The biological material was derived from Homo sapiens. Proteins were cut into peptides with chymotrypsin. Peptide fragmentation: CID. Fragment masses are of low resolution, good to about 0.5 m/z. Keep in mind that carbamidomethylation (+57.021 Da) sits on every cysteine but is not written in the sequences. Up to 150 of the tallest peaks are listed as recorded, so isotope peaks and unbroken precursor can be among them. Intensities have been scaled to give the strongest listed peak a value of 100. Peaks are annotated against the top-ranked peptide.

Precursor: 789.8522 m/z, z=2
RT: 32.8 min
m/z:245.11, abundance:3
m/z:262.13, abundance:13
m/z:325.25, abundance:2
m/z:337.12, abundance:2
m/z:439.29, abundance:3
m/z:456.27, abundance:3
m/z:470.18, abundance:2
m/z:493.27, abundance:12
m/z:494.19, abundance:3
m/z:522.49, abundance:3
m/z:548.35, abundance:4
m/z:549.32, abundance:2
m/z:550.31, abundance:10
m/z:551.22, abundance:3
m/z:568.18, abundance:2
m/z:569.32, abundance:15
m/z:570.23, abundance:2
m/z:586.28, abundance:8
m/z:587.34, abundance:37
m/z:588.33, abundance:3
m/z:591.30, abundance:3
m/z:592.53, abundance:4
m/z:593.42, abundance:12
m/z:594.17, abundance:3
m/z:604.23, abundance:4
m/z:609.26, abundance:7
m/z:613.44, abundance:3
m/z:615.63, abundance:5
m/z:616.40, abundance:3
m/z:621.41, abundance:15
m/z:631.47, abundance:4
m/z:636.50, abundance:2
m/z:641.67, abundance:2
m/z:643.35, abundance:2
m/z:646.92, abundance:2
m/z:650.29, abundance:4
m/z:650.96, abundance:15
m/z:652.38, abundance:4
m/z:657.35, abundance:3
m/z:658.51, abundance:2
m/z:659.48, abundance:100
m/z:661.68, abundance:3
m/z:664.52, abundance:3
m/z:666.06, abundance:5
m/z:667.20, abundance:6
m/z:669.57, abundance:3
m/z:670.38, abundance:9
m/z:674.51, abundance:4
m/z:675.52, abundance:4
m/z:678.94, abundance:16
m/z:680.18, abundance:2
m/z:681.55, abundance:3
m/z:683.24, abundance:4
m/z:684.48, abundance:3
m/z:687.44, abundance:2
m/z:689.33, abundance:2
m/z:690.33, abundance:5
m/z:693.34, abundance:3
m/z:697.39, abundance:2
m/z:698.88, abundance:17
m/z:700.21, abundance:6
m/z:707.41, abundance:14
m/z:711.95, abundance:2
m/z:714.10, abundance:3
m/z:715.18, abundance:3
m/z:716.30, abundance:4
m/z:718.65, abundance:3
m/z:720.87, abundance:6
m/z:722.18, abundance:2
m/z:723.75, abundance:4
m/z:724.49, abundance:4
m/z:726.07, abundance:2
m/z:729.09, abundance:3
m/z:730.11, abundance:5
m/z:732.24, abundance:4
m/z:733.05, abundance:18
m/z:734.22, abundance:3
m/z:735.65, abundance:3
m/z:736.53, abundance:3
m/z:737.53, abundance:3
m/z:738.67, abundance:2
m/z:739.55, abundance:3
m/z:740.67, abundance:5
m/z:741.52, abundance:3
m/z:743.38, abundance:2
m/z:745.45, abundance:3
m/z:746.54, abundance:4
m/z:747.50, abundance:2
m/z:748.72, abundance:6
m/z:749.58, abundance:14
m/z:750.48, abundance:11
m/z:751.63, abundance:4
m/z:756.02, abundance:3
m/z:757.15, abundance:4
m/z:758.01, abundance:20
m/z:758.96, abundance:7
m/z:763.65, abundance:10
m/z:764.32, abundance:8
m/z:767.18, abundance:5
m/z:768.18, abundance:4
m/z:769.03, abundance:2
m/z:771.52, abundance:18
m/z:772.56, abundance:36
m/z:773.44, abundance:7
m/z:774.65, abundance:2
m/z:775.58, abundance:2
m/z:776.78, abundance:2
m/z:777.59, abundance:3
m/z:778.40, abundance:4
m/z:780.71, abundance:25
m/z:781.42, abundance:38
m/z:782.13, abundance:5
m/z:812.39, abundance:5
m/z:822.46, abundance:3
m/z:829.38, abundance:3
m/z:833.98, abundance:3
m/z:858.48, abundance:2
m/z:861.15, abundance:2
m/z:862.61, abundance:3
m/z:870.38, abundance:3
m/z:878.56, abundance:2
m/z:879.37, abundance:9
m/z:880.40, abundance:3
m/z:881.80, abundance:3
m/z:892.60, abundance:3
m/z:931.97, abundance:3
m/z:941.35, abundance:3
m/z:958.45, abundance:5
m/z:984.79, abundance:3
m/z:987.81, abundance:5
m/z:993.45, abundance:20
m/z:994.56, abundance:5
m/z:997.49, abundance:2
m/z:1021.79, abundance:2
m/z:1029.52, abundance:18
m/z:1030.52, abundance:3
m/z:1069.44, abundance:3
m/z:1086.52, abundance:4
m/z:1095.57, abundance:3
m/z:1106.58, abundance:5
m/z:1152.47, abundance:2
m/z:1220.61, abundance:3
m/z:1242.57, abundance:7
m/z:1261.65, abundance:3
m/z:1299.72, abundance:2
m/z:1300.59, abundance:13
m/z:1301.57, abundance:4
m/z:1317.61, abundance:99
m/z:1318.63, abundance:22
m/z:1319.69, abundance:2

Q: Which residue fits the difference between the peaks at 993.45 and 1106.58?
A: For a gap of 113.13, the match is leucine or isoleucine (L/I), with residue mass 113.08.

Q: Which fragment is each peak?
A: 337.12: y3, 493.27: y4, 621.41: y5, 879.37: y7, 993.45: y8, 1106.58: y9, 1220.61: y10, 1317.61: y11, 659.48: y11^2, 733.05: y12^2, 262.13: b2, 586.28: b5, 829.38: b7, 958.45: b8, 1086.52: b9, 1242.57: b10, 678.94: b11^2, 707.41: b12^2, 1300.59: y11-NH3, 245.11: b2-NH3, 456.27: b4-NH3, 569.32: b5-NH3, 812.39: b7-NH3, 941.35: b8-NH3, 1069.44: b9-NH3, 780.71: p-H2O^2, 494.19: y4 isotope, 570.23: b5-NH3 isotope, 880.40: y7 isotope, 994.56: y8 isotope, 1301.57: y11-NH3 isotope, 1318.63: y11 isotope

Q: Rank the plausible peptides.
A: NM[Oxidation]PNLNEEQRNGF
Certainty: 0.99
Also possible: n/a